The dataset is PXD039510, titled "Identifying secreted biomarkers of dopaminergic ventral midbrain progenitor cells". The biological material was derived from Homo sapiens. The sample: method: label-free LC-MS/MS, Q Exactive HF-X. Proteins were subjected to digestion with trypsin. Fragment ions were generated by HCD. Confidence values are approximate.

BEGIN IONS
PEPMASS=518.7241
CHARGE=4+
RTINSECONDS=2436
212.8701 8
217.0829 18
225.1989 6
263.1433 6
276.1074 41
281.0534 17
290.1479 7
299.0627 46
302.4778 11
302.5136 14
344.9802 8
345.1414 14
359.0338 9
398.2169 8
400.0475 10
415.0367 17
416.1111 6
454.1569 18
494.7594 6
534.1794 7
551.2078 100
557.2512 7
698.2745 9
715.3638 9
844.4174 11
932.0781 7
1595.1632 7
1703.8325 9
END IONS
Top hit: SEQLKEESEGEQFPGC(cys)R (40%)
Measured neutral mass: 2070.867 Da
Marked peaks:
| m/z | ion |
|---|---|
| 454.1569 | y3+ |
| 551.2078 | y4+ |
| 276.1074 | y4++ |
| 698.2745 | y5+ |
| 217.0829 | b2+ |
| 345.1414 | b3+ |
| 715.3638 | b6+ |
| 534.1794 | y4-NH3+ |